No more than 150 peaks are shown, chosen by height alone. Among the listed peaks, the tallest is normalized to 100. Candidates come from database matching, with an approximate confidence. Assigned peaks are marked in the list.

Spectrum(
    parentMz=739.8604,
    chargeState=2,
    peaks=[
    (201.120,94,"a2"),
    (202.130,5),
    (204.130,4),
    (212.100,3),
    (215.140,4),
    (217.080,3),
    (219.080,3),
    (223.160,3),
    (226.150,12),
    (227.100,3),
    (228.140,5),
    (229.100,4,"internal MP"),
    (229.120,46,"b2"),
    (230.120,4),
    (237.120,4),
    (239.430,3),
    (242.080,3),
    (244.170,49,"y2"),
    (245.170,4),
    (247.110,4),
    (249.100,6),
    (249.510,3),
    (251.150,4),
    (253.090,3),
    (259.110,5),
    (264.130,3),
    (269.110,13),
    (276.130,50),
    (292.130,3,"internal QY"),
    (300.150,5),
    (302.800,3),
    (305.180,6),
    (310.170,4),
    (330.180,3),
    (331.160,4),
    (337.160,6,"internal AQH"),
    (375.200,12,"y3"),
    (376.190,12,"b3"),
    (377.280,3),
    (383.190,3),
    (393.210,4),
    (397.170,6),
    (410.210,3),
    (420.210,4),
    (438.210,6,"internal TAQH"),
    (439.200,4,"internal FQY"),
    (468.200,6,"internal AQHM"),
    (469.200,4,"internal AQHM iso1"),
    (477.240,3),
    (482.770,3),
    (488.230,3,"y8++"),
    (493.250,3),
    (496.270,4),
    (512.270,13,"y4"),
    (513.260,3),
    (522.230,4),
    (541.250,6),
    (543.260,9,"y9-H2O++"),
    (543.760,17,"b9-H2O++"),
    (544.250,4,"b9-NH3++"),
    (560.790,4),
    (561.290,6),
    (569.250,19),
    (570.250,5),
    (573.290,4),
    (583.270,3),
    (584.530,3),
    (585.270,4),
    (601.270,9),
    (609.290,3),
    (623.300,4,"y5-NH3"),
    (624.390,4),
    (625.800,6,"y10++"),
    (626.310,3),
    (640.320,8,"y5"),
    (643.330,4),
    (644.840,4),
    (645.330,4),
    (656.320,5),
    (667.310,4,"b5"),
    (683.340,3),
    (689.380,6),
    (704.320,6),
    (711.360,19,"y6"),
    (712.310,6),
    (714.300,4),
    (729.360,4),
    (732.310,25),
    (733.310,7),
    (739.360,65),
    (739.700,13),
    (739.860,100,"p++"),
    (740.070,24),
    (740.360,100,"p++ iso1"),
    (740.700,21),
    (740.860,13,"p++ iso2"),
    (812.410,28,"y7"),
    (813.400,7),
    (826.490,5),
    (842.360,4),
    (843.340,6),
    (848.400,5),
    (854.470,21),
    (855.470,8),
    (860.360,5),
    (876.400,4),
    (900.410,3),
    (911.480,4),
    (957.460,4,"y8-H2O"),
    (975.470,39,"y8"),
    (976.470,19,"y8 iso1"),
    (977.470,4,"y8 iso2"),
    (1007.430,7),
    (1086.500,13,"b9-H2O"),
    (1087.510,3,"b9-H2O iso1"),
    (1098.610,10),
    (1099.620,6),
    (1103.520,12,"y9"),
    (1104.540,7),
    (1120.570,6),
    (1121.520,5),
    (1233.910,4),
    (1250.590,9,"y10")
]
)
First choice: DIFQYTAQHMPK
Assignment confidence: very high, 99%
PTMs: none
Precursor error: +2.6 ppm
Intensity explained: 52%
Protein's organism: Rattus norvegicus
Neutral mass: 1477.706 Da
Cleavage: one end was not made by the enzyme
Residues whose order the peaks leave open: D1-I2, P11-K12

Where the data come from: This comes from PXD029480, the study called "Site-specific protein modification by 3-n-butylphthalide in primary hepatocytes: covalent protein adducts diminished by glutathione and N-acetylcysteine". The sample material stems from Rattus norvegicus. Enzymatic digestion was performed using trypsin. The instrument was Q Exactive HF-X.